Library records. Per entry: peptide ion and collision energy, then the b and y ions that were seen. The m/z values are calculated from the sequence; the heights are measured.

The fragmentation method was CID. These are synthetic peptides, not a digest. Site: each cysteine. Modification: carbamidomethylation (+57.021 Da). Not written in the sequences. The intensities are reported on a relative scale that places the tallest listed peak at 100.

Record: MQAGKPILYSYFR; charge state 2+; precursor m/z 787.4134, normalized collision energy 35
260.106  4 (b2), 307.160  1 (b6^2), 322.187  1 (y2)
331.143  5 (b3), 388.165  3 (b4), 420.244  1 (b8^2)
481.261  2 (y7^2), 485.251  2 (y3), 516.260  5 (b5)
545.292  1 (b10^2), 572.283  8 (y4), 593.835  3 (y9^2)
613.313  3 (b6), 622.345  4 (y10^2), 657.864  9 (y11^2)
700.358  5 (b12^2), 721.893  8 (y12^2), 726.397  4 (b7)
735.346  9 (y5), 839.481  6 (b8), 848.430  9 (y6)
961.514  3 (y7), 1002.544  4 (b9), 1058.567  100 (y8)
1089.576  2 (b10), 1186.662  5 (y9), 1243.683  8 (y10)
1314.720  9 (y11), 1399.708  2 (b12), 1442.779  1 (y12)

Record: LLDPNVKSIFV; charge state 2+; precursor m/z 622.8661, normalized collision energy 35
227.175  20 (b2), 265.155  51 (y2), 297.186  1 (y5^2)
342.202  51 (b3), 346.721  1 (y6^2), 378.239  1 (y3)
390.734  1 (b7^2), 403.742  1 (y7^2), 434.250  1 (b8^2)
439.255  8 (b4), 452.269  22 (y8^2), 465.271  1 (y4)
490.792  6 (b9^2), 509.782  51 (y9^2), 553.298  2 (b5)
564.327  58 (b10^2), 566.324  5 (y10^2), 593.366  22 (y5)
652.366  47 (b6), 692.434  3 (y6), 780.461  4 (b7)
806.477  3 (y7), 867.493  4 (b8), 903.530  100 (y8)
980.578  96 (b9), 1018.557  78 (y9), 1127.646  17 (b10)
1131.641  1 (y10)

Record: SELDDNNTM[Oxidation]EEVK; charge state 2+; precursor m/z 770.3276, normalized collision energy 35
217.082  2 (b2), 246.181  5 (y2), 330.166  7 (b3)
375.224  7 (y3), 376.678  1 (y6^2), 433.700  1 (y7^2)
445.193  8 (b4), 490.721  1 (y8^2), 504.266  19 (y4)
548.235  2 (y9^2), 560.220  11 (b5), 605.748  3 (y10^2)
651.302  18 (y5), 662.290  100 (y11^2), 674.263  7 (b6)
726.812  3 (y12^2), 752.349  75 (y6), 788.306  5 (b7)
866.392  29 (y7), 889.353  4 (b8), 980.435  33 (y8)
1036.389  7 (b9), 1095.462  40 (y9), 1165.431  7 (b10)
1210.489  52 (y10), 1294.474  11 (b11), 1323.573  14 (y11)
1393.542  20 (b12)

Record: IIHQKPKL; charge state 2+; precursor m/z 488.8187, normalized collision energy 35
227.175  3 (b2), 243.176  1 (y4^2), 246.650  1 (b4^2)
260.197  2 (y2), 307.205  1 (y5^2), 357.250  8 (y3)
359.224  1 (b6^2), 364.234  13 (b3), 375.735  100 (y6^2)
423.271  29 (b7^2), 432.277  21 (y7^2), 492.293  1 (b4)
613.403  13 (y5), 620.388  5 (b5), 717.441  1 (b6)
750.462  21 (y6), 845.536  1 (b7), 863.546  1 (y7)

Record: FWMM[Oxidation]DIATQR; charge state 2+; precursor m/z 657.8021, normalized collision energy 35
303.178  8 (y2), 334.155  44 (b2), 352.190  1 (y6^2)
404.225  32 (y3), 425.708  1 (y7^2), 465.195  9 (b3)
475.262  51 (y4), 491.228  22 (y8^2), 584.268  19 (y9^2)
588.346  15 (y5), 612.231  13 (b4), 703.373  26 (y6)
727.258  10 (b5), 840.342  23 (b6), 850.409  41 (y7)
911.379  21 (b7), 981.449  100 (y8), 1012.427  4 (b8)
1140.485  5 (b9), 1167.529  2 (y9)

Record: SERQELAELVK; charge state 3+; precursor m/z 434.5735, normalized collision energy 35
147.113  11 (y1), 180.136  1 (y3^2), 187.095  1 (b3^2)
217.082  9 (b2), 246.181  7 (y2), 251.124  6 (b4^2)
280.176  10 (y5^2), 315.646  16 (b5^2), 336.718  13 (y6^2)
359.265  15 (y3), 372.188  50 (b6^2), 373.183  16 (b3)
401.239  10 (y7^2), 407.706  17 (b7^2), 472.228  13 (b8^2)
488.308  26 (y4), 501.242  10 (b4), 528.770  13 (b9^2)
543.319  51 (y9^2), 559.345  100 (y5), 578.304  14 (b10^2)
630.284  23 (b5), 672.429  16 (y6), 743.368  6 (b6)
801.472  1 (y7), 814.405  2 (b7), 943.448  1 (b8)
1056.532  1 (b9)

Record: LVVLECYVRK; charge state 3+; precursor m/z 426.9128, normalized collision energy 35
147.113  4 (y1), 152.111  1 (y2^2), 213.160  100 (b2)
283.176  1 (y4^2), 303.214  1 (y2), 312.228  12 (b3)
363.192  6 (y5^2), 402.282  3 (y3), 484.255  88 (y7^2)
533.789  28 (y8^2), 554.355  2 (b5), 565.346  3 (y4)
583.324  46 (y9^2), 714.385  1 (b6), 725.376  3 (y5)
854.419  1 (y6), 877.449  1 (b7), 967.503  1 (y7)

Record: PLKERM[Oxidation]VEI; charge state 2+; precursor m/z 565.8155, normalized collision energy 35
211.144  5 (b2), 234.644  1 (b4^2), 261.145  2 (y2)
312.695  1 (b5^2), 332.178  1 (y5^2), 339.239  2 (b3)
360.213  1 (y3), 386.213  1 (b6^2), 396.700  1 (y6^2)
435.747  17 (b7^2), 460.747  25 (y7^2), 468.282  26 (b4)
500.268  100 (b8^2), 507.248  2 (y4), 517.289  9 (y8^2)
624.383  2 (b5), 663.349  7 (y5), 771.418  2 (b6)
792.392  13 (y6), 870.487  9 (b7), 920.487  14 (y7)
999.529  1 (b8), 1033.571  2 (y8)

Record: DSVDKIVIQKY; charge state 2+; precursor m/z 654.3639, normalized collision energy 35
182.081  1 (y1), 203.066  4 (b2), 302.135  4 (b3)
310.176  62 (y2), 379.208  1 (b7^2), 382.239  1 (y6^2)
417.162  18 (b4), 438.235  26 (y3), 446.287  9 (y7^2)
499.779  2 (b9^2), 503.800  10 (y8^2), 545.257  19 (b5)
551.319  56 (y4), 553.334  18 (y9^2), 563.827  29 (b10^2)
596.850  96 (y10^2), 658.341  22 (b6), 757.409  98 (b7)
763.471  34 (y6), 870.493  88 (b8), 891.566  31 (y7)
998.552  100 (b9), 1006.593  27 (y8), 1105.662  4 (y9)
1126.647  12 (b10), 1192.694  1 (y10)

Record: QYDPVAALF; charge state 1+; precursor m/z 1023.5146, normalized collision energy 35
292.129  1 (b2), 407.156  2 (b3), 421.245  1 (y4)
504.209  1 (b4), 520.313  2 (y5), 603.277  7 (b5)
617.366  24 (y6), 674.314  16 (b6), 732.393  5 (y7)
745.352  54 (b7), 858.436  100 (b8)

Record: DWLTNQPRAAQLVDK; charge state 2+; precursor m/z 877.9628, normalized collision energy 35
262.140  3 (y2), 302.114  7 (b2), 361.208  4 (y3)
415.198  3 (b3), 474.292  5 (y4), 499.293  1 (y9^2)
506.254  1 (b8^2), 516.245  4 (b4), 541.773  1 (b9^2)
563.322  2 (y10^2), 577.291  1 (b10^2), 602.351  2 (y5)
620.344  3 (y11^2), 630.288  2 (b5), 641.320  5 (b11^2)
670.868  14 (y12^2), 673.388  2 (y6), 697.862  8 (b12^2)
727.410  14 (y13^2), 744.425  5 (y7), 747.397  5 (b13^2)
758.347  6 (b6), 804.910  3 (b14^2), 820.449  100 (y14^2)
855.400  1 (b7), 900.526  1 (y8), 997.579  26 (y9)
1011.501  3 (b8), 1082.538  3 (b9), 1125.637  5 (y10)
1153.575  7 (b10), 1239.680  7 (y11), 1281.633  9 (b11)
1340.728  8 (y12), 1394.718  8 (b12), 1453.812  2 (y13)
1493.786  18 (b13), 1608.813  11 (b14), 1639.891  1 (y14)